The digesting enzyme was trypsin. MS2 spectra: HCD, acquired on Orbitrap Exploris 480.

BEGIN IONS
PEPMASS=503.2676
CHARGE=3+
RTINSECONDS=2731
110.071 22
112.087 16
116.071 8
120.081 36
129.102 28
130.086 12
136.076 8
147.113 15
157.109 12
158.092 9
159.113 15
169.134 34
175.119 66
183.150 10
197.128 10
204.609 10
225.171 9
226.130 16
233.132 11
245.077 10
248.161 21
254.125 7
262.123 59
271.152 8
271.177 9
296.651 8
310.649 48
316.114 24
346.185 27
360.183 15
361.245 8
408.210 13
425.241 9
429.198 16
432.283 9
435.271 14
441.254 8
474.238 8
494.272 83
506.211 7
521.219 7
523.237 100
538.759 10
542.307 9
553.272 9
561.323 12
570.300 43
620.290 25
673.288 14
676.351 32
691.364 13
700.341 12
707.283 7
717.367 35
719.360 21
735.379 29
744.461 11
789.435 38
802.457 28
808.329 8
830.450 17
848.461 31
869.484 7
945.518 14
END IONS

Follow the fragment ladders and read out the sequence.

The 3+ precursor at m/z 503.2676 corresponds to a neutral mass of 1506.781 Da.

y series (read from the C-terminus; start 19.018, water plus a proton):
y1 147.113: +128.095 = K
y2 248.161: +101.048 = T
y3 361.245: +113.084 = L/I
y4 432.283: +71.038 = A
y5 561.323: +129.040 = E
y6 676.351: +115.028 = D
y7 789.435: +113.084 = L/I
Interval from the last y ion to the full peptide (MH+): 718.35 = an unresolved gap

Here is the b series, read from the N-terminus and starting from a proton (1.007):
b2 271.152: +270.145 = maybe N + R; order not shown
b3 408.210: +137.058 = H
b4 523.237: +115.027 = D
b5 620.290: +97.053 = P
b6 719.360: +99.070 = V

Combined: [270.145]HDPVLDEALTK. These steps give only the mass of each gap. Each L may be isoleucine.

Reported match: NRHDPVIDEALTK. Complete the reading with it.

270.145 Da is NR, whose residues add up to 270.144.
Peptide mass: 1506.779 Da (calculated).

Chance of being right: 0.99
Peaks accounted for:
147.113  y1
248.161  y2
361.245  y3
432.283  y4
561.323  y5
676.351  y6
789.435  y7
271.152  b2
408.210  b3
204.609  b3^2+
523.237  b4
262.123  b4^2+
620.290  b5
310.649  b5^2+
719.360  b6
360.183  b6^2+
474.238  b8^2+
538.759  b9^2+
129.102  y1-H2O
130.086  y1-NH3
116.071  y2-NH3^2+
254.125  b2-NH3
506.211  b4-NH3
691.364  a6
316.114  internal DEA
425.241  internal DPVI
429.198  internal IDEA
110.071  H immonium
112.087  R-NH3 immonium
Likely interfering peptide: RIGNEFIR [z=2] - y1 175.119, y3 435.271, b4 441.254, b5 570.300, b6 717.367, y6 735.379, b7 830.450, y7 848.461